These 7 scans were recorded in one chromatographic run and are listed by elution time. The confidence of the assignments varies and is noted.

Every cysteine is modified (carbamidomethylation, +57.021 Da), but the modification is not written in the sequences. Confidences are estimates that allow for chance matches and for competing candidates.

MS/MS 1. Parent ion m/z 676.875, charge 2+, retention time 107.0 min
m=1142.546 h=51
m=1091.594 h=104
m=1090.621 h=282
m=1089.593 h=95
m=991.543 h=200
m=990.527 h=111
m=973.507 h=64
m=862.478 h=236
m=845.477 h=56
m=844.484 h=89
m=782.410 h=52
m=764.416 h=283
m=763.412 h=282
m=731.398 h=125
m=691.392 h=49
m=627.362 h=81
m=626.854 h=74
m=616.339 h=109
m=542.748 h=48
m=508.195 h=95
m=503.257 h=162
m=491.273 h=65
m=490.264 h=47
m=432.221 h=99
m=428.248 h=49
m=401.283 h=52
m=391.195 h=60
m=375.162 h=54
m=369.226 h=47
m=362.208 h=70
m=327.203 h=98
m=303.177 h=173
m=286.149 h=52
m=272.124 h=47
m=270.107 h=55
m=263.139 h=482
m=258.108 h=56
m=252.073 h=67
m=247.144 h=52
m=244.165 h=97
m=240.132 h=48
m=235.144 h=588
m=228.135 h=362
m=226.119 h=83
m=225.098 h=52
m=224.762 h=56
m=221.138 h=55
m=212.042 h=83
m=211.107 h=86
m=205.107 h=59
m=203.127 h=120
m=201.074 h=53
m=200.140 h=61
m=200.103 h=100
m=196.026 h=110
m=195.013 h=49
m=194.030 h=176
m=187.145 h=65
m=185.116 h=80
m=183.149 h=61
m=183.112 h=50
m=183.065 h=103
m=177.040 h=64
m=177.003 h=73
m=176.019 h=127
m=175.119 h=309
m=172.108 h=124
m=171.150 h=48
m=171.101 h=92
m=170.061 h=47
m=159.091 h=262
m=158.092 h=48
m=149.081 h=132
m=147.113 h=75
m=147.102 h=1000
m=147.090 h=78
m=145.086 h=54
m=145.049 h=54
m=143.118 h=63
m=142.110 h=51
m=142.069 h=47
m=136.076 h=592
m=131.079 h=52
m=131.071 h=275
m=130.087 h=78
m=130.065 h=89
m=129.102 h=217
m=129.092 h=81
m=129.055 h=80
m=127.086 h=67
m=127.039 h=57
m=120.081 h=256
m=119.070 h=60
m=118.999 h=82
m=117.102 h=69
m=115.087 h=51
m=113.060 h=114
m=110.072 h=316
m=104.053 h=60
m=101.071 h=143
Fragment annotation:
y1 175.119
y2 303.177
y3 432.221
y4 503.257
y5 616.339
y6 763.412
y7 862.478
y8 990.527
y9 1089.593
b2 263.139
b3 362.208
b4 490.264
y1-NH3 158.092
y2-NH3 286.149
y8-NH3 973.507
a2 235.144
int. VVQ 327.203
Imm-Q 101.071
Imm-F 120.081
Imm-Y 136.076
y6 13C 764.416
Shortlist:
- YVVQVFIAEQR via the M+1 peak: 99%
PTMs: none
Calculated mass: 1350.7296 Da
Bonds covered: 9 of 10
Neutral mass: 1351.735 Da (M+1 peak)

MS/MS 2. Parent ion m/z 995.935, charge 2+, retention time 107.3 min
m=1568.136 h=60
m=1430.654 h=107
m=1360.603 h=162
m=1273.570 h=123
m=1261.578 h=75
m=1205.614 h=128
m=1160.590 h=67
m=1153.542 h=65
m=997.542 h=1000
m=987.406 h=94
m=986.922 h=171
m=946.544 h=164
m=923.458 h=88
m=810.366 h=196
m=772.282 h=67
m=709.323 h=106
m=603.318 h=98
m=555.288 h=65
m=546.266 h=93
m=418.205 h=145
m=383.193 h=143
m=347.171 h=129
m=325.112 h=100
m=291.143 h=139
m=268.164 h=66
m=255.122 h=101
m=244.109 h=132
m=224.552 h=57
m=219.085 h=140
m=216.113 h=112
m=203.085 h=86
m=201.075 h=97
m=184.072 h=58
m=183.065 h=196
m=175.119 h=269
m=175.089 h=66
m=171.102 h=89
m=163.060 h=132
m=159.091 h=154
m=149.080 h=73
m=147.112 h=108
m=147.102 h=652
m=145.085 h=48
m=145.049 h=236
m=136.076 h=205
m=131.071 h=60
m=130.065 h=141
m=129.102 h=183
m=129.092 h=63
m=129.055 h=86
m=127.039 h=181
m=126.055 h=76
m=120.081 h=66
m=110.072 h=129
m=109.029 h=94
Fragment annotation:
y1 175.119
y4 418.205
y5 546.266
y6 709.323
y7 810.366
y8 923.458
y13 1430.654
b2 244.109
a2 216.113
p-NH3^2+ 986.922
Imm-F 120.081
Imm-Y 136.076
Imm-W 159.091
Shortlist:
- GWGSGDASSDFLTYQGADR via the M+1 peak: 90%
PTMs: none
Calculated mass: 1988.8500 Da
Bonds covered: 8 of 18
Neutral mass: 1989.855 Da (M+1 peak)

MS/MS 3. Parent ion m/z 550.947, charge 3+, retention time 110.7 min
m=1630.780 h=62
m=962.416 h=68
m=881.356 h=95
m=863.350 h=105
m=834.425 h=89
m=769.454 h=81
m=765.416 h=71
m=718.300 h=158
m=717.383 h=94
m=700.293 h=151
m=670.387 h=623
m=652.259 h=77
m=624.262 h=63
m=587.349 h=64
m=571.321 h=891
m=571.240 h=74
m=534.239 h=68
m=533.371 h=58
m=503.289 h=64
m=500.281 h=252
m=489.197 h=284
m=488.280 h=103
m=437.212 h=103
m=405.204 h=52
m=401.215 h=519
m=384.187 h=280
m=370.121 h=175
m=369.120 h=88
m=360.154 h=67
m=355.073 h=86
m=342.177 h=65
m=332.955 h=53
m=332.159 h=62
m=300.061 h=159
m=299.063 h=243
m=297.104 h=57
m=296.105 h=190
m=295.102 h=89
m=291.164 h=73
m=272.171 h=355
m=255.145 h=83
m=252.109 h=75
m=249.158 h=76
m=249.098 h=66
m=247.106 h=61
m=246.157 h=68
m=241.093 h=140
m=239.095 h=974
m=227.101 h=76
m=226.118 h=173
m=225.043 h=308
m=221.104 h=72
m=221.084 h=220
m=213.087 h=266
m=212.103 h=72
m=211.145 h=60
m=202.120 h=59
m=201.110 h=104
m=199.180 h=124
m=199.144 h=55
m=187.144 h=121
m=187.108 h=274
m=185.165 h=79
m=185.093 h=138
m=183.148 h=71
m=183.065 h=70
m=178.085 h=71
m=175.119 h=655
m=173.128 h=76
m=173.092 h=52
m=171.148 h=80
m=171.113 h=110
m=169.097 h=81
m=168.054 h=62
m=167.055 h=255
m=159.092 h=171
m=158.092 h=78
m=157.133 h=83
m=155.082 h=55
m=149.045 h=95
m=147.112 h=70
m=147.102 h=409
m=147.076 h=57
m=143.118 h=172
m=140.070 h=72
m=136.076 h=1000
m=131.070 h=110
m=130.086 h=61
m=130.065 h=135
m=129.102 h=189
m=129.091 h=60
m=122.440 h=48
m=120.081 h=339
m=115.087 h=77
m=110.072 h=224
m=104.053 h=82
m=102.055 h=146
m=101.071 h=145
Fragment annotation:
y1 175.119
y3 401.215
y3^2+ 201.110
y4 500.281
y5 571.321
y6 670.387
y7 769.454
b6 718.300
b7 881.356
y1-NH3 158.092
y3-NH3 384.187
b2-H2O 212.103
b2-NH3 213.087
b5-H2O 571.240
b6-H2O 700.293
b7-H2O 863.350
b8-H2O 962.416
a1 101.071
a2 202.120
int. PDF 360.154
int. PDFE 489.197
int. PDFEY 652.259
Imm-E 102.055
Imm-F 120.081
Imm-Y 136.076
Shortlist:
- QTPDFEYVVAVPER via the M+1 peak: 98%
PTMs: none
Calculated mass: 1648.8097 Da
Bonds covered: 7 of 13
Neutral mass: 1649.819 Da (M+1 peak)

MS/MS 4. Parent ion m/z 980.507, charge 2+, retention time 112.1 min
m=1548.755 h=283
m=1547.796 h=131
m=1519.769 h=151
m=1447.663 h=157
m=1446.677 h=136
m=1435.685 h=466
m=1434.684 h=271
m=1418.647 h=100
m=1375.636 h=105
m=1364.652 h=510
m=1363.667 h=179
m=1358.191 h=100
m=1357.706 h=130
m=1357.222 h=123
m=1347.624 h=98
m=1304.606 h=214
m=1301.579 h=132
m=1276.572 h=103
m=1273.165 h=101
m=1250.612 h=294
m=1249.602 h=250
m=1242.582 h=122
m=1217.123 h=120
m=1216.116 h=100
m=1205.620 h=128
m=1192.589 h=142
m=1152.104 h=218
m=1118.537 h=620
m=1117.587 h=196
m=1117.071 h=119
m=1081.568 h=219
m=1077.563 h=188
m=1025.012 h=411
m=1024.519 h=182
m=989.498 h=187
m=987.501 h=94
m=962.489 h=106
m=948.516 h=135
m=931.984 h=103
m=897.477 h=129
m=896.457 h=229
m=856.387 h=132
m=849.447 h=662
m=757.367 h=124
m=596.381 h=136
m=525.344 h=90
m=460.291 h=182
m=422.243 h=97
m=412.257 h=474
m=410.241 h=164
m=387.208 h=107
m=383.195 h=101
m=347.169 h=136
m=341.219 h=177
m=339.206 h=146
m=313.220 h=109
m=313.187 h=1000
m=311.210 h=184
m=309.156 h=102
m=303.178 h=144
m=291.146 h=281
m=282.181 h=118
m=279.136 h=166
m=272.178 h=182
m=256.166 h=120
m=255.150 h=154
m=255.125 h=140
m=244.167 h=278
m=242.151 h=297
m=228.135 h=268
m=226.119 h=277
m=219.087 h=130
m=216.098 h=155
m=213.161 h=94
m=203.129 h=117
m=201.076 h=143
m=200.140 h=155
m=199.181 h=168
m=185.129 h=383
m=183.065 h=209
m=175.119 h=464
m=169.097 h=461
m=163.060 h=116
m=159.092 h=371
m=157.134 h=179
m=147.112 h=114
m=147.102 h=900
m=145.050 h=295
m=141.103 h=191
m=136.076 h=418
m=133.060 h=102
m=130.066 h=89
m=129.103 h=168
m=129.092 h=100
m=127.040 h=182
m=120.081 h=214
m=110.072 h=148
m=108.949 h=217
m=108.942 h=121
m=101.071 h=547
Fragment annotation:
y1 175.119
y4 460.291
y7 849.447
y8 948.516
y9 1077.563
y10 1192.589
y11 1249.602
y12 1364.652
y13 1435.685
y14 1548.755
b2 185.129
b3 313.187
b4 412.257
b5 525.344
b6 596.381
y12-NH3 1347.624
y13-NH3 1418.647
a2 157.134
int. LQV 341.219
Imm-Q 101.071
Imm-Y 136.076
y11 13C 1250.612
Shortlist:
- ALQVLAN[Deamidated]GDEVPYEATLR: 95%
PTMs: deamidation on N7
Calculated mass: 1958.9949 Da
Bonds covered: 12 of 17
Neutral mass: 1958.999 Da

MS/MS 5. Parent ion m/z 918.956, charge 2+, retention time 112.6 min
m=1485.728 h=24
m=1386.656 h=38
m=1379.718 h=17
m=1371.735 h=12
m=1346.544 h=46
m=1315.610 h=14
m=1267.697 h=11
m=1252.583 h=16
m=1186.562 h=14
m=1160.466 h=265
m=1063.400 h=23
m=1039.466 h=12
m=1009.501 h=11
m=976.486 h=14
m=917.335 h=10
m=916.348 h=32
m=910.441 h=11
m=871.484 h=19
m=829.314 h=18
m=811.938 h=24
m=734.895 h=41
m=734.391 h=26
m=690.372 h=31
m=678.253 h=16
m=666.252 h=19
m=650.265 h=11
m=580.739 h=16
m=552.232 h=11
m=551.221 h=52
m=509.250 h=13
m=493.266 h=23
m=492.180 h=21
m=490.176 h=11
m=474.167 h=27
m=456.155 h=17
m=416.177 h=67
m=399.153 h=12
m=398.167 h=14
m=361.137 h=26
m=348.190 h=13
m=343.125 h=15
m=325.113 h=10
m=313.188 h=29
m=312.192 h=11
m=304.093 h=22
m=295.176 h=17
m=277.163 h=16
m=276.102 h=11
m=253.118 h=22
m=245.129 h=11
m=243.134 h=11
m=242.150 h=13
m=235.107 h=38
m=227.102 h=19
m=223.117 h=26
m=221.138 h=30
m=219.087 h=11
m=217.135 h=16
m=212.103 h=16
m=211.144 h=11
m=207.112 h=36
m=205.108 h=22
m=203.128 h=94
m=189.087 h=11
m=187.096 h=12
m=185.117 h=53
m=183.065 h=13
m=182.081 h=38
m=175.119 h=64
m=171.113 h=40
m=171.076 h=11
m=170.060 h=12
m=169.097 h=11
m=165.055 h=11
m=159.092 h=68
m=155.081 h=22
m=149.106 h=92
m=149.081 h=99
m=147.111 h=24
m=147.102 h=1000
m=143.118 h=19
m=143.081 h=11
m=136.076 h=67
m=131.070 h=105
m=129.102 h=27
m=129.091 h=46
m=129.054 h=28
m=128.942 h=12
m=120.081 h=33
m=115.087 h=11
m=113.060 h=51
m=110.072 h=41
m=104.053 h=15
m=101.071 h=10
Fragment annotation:
y1 182.081
y2 253.118
b2 235.107
b3 348.190
b11 1186.562
b12 1315.610
b13 1386.656
b14 1485.728
a2 207.112
p-NH3^2+ 910.441
Imm-H 110.072
Imm-Y 136.076
Shortlist:
- AYLETGSLHVDEAVVAY: 70%
Neutral mass: 1835.897 Da

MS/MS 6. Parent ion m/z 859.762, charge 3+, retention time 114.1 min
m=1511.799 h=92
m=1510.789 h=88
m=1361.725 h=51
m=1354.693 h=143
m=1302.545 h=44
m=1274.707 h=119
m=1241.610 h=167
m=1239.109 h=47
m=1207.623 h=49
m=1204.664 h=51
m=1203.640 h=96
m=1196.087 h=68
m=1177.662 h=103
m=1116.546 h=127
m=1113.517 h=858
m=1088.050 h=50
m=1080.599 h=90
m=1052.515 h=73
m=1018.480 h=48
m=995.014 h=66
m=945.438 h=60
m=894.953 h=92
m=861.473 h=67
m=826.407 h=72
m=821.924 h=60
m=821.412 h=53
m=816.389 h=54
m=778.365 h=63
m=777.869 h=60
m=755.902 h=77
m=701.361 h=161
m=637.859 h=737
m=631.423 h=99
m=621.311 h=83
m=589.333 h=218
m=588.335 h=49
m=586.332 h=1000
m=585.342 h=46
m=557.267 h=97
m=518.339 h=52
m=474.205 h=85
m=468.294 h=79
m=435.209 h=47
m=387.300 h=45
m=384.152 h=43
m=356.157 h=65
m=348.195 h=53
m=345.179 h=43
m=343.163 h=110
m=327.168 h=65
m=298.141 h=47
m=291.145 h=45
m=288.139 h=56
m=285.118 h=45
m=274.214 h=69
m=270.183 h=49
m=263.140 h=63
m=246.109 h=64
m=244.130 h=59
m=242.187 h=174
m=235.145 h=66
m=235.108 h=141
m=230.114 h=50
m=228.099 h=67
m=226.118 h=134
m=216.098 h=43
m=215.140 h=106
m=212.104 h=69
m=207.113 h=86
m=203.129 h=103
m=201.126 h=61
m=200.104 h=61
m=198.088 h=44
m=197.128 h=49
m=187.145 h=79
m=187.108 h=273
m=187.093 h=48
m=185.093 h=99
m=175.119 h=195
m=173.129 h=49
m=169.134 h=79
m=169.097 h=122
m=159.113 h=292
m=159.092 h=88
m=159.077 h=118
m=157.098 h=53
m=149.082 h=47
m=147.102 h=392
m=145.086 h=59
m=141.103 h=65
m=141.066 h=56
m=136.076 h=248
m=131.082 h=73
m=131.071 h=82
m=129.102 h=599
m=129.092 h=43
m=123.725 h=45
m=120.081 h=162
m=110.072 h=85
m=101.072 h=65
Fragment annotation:
y1 175.119
y5 586.332
y6 701.361
y7 816.389
y8 945.438
y10 1113.517
y10^2+ 557.267
y11 1241.610
y11^2+ 621.311
y12 1354.693
y14 1510.789
y14^2+ 755.902
y15^2+ 821.412
y16^2+ 894.953
y18^2+ 995.014
y19^2+ 1052.515
y20^2+ 1088.050
y21^2+ 1116.546
y24^2+ 1239.109
y24^3+ 826.407
b2 187.108
b3 244.130
b4 345.179
b2-H2O 169.097
b3-H2O 226.118
b4-H2O 327.168
a2 159.113
int. GV-CO 129.102
int. GT-CO 131.082
int. GT-H2O 141.066
int. GV 157.098
int. GT 159.077
int. SL-CO 173.129
int. NT-H2O 198.088
int. SL 201.126
int. PN 212.104
int. NT 216.098
int. SGT-H2O 228.099
int. TGA 230.114
int. LK 242.187
int. SGT 246.109
int. GVL 270.183
int. MGV 288.139
int. PAE 298.141
int. SLF 348.195
int. FMGV 435.209
Imm-F 120.081
y14 13C 1511.799
Shortlist:
- VSGTGADSLFMGVLKPAEDDPNTVR via the M+1 peak: 99%
PTMs: none
Calculated mass: 2575.2588 Da
Bonds covered: 18 of 24
Neutral mass: 2576.264 Da (M+1 peak)

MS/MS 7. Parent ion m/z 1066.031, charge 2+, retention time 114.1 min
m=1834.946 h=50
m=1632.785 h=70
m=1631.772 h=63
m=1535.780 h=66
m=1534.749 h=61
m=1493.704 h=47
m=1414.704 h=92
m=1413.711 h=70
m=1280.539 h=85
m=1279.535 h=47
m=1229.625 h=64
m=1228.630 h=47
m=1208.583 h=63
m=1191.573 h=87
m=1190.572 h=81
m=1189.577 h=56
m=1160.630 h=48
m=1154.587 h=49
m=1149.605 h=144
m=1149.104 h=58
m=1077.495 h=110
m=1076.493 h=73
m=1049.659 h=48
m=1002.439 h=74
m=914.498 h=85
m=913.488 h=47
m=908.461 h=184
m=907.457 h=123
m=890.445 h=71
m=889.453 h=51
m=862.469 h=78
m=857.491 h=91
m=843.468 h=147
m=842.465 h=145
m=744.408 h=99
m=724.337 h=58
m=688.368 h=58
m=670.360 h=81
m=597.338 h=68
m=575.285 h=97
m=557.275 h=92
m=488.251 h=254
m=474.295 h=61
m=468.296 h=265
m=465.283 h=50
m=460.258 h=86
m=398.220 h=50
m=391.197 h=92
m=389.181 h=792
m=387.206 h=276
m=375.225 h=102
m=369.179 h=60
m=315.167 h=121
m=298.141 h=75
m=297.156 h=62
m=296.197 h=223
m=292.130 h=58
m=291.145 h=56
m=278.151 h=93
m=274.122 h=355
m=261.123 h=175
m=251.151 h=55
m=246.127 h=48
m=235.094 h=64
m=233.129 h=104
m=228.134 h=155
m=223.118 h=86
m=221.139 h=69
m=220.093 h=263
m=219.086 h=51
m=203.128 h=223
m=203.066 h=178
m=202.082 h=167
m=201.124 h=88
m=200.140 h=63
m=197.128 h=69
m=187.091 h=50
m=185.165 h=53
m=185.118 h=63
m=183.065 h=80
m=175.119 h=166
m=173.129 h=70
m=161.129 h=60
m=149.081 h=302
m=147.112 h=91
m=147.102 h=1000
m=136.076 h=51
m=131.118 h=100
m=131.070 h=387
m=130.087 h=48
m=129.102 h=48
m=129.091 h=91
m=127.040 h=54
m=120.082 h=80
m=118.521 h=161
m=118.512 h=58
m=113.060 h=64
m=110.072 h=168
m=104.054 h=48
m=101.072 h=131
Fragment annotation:
y1 147.112
y3 375.225
y4 474.295
y8 842.465
y9 913.488
y12 1228.630
y14 1413.711
y16 1631.772
b2 274.122
b3 387.206
y1-H2O 129.102
y1-NH3 130.087
a2 246.127
Imm-Q 101.072
Imm-M 104.054
y8 13C 843.468
y12 13C 1229.625
y14 13C 1414.704
y16 13C 1632.785
Shortlist:
- LCLISMGQGQ[Deamidated]EAPAEAVLDK: 65%
- LCLISMGQ[Deamidated]GQEAPAEAVLDK: 15%
The peaks do not settle the modification site.
Neutral mass: 2130.047 Da

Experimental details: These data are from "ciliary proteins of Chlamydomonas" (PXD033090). The biological source of the sample is Chlamydomonas reinhardtii. Sample details: strain: 21gr (CC-1690, mt+); genotype: wild type; material: cilia. Peptides were generated by digestion with trypsin. Data were collected with HCD fragmentation on Q Exactive HF.